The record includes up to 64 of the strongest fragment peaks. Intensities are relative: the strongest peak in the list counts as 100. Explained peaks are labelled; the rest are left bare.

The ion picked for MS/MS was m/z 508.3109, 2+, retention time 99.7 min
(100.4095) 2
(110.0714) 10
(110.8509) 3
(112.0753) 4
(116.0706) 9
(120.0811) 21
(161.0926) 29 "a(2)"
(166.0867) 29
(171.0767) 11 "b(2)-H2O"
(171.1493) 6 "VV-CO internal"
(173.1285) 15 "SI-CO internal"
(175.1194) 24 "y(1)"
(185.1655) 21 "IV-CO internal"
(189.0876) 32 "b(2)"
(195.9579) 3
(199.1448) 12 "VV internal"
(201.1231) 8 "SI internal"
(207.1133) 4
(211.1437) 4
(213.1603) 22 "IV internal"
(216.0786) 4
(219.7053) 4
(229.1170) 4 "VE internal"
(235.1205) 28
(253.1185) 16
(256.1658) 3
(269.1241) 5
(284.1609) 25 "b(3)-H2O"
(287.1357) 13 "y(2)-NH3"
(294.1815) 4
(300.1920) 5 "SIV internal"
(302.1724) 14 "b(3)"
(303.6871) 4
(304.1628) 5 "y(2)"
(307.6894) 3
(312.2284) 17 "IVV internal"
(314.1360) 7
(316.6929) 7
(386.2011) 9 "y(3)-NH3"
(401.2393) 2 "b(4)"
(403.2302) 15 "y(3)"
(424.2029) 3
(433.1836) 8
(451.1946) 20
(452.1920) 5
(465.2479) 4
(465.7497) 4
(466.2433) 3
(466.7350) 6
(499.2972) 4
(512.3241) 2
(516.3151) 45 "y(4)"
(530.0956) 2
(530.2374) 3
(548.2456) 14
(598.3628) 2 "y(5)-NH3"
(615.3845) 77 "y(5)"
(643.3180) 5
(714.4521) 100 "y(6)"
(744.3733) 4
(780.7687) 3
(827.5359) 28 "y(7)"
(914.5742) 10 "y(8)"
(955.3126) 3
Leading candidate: TSIVVLVER
Certainty: confident
Calculated mass: 1014.6073 Da
Precursor mass error: -0.1 ppm
Protein's organism: Homo sapiens
Precursor neutral mass: 1014.607 Da

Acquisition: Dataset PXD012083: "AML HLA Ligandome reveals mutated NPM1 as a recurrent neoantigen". Species sampled: Homo sapiens. Recorded for this sample: material: peripheral blood mononuclear cells; clinical group: acute myeloid leukemia; extract: HLA-bound peptides (immunoprecipitation). The workflow contained no protease digestion step. Peptides were fragmented with HCD.